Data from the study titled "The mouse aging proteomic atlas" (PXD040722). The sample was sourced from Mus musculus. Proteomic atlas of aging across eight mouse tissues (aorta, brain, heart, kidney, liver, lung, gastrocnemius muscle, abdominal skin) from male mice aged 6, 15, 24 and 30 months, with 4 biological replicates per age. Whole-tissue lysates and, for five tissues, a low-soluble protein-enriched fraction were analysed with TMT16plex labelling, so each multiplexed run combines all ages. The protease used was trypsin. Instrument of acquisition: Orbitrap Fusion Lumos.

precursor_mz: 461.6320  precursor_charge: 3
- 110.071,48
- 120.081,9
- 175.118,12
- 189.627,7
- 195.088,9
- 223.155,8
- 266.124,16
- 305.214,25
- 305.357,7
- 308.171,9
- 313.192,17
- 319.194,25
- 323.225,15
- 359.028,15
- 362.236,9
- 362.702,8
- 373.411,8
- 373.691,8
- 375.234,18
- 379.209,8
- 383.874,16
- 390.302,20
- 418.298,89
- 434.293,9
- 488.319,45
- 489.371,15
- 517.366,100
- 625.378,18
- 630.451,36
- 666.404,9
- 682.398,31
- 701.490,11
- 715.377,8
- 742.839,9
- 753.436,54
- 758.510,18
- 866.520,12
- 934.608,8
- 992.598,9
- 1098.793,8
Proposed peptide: (tmtpro)-LVIAGHLLRS (prob. 0.99)
Mass error: +0.8 ppm
Intensity explained: 74%
Cleavages seen: 7 of 9
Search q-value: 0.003
Peptide ends: one end was not made by the enzyme
Residues the ladder does not order: L8-S10
Fragment matches: 375.234 [y3+] | 488.319 [y4+] | 625.378 [y5+] | 313.192 [y5++] | 682.398 [y6+] | 753.436 [y7+] | 866.520 [y8+] | 418.298 [b1+] | 517.366 [b2+] | 630.451 [b3+] | 701.490 [b4+] | 758.510 [b5+] | 390.302 [a1+] | 489.371 [a2+] | 195.088 [internal-GH] | 266.124 [internal-AGH] | 308.171 [internal-GHL] | 379.209 [internal-IAGH] | 110.071 [H immonium] | 305.214 [intact tag]